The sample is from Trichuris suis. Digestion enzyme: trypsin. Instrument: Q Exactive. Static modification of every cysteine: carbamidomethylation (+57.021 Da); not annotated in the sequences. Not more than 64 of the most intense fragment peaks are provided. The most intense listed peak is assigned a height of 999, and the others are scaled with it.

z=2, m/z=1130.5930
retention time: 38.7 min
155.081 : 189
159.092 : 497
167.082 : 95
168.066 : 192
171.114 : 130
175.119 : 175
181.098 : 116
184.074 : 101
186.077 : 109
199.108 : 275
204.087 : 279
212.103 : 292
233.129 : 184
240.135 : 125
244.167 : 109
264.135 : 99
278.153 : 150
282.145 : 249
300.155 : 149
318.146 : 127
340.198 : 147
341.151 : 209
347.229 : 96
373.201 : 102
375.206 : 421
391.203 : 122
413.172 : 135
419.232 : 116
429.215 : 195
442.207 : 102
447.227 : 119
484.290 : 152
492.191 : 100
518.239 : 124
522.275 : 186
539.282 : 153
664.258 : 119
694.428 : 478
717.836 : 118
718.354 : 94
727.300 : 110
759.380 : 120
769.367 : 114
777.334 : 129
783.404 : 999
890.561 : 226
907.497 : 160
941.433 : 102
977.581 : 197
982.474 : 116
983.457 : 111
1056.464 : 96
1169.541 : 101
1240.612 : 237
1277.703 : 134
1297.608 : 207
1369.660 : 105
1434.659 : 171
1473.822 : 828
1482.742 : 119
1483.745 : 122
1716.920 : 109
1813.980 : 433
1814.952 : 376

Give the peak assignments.
imm W	159.09
a2	171.11
b2-18	181.10
b2	199.11
b3-18	282.15
b3	300.16
y3	347.23
a4	419.23
b4-18	429.22
b4	447.23
y4	484.29
y6	694.43
b7-18	769.37
y8	890.56
y16(2+)	907.50
y9	977.58
y11	1277.70
y13	1473.82
y15	1716.92
y16	1813.98

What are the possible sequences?
1) TPTFPGWPVNWSPVPIHTVK - 0.90

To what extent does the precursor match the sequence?
Expected m/z 1130.5993; deviation -5.6 ppm.

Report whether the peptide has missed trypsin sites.
Missed sites: 0.

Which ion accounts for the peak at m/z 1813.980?
The ion y16 gives the peak at m/z 1813.980; it corresponds to the last 16 residues (PGWPVNWSPVPIHTVK), charge 1+.

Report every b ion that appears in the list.
b2, b3 and b4.